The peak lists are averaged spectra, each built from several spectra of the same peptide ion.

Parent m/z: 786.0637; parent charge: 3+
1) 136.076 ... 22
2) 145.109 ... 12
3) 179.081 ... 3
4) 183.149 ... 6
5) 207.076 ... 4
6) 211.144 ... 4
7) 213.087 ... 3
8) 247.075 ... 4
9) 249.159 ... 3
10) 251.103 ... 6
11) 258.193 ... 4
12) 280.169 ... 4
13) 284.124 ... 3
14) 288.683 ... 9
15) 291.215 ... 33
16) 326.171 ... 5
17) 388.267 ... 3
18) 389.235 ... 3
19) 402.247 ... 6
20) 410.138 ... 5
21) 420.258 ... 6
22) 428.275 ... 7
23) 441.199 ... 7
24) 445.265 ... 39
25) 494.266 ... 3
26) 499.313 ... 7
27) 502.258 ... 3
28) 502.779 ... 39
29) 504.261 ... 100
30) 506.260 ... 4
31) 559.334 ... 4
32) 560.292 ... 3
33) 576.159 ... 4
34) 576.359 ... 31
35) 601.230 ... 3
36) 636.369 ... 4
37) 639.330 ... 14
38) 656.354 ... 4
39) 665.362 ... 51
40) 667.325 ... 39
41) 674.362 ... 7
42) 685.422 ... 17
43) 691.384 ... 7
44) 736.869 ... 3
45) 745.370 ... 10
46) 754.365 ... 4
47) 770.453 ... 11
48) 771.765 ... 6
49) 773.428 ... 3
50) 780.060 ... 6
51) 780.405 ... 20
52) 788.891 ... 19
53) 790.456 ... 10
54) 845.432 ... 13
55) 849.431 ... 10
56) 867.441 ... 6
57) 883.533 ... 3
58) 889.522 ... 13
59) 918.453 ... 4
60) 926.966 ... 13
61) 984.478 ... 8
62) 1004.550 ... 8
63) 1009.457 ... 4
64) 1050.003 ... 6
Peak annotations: 504.261 (b3); 665.362 (y10++); 667.325 (b4); 445.265 (y6++); 502.779 (y7++); 291.215 (y1); 576.359 (y3); 136.076 (imm(Y)); 780.405 (b5); 788.891 (y12++); 639.330 (a4); 845.432 (y13++); 926.966 (y14++); 889.522 (y6); 145.109 (whole tag); 790.456 (y5); 849.431 (b6-H2O); 745.370 (y11++); 288.683 (y3++); 984.478 (y15++); 1004.550 (y7); 691.384 (y4); 441.199 (int PLDD); 674.362 (y4-NH3); 780.060 (p-H2O+++); 1050.003 (y16++); 402.247 (y2-H2O); 867.441 (b6); 183.149 (int PL-CO); 420.258 (y2); 326.171 (int PLD); 410.138 (int MDY); 559.334 (y3-NH3); 918.453 (y14-NH3++); 211.144 (int PL); 247.075 (int MD); 656.354 (y10-H2O++); 1009.457 (b7-H2O); 258.193 (b1); 280.169 (y3-NH3++); 736.869 (y11-NH3++); 773.428 (y5-NH3); 389.235 (b2); 560.292 (y8++); 494.266 (y7-NH3++)
Best match: (+144.10)-IMDYLSC(+57.02)PLDDVVDREK(+144.10) - confident, 99%
PTMs: an iTRAQ 4-plex tag on the N-terminus, carbamidomethylation on C7 and an iTRAQ 4-plex tag on K17 | Formula: C96[13C]6H166N24[15N]2O33S2 | Cleavages seen: 15 of 16 | Order taken from the database: P8-L9

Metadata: The sample is from Plasmodium falciparum. The fragments were produced by HCD.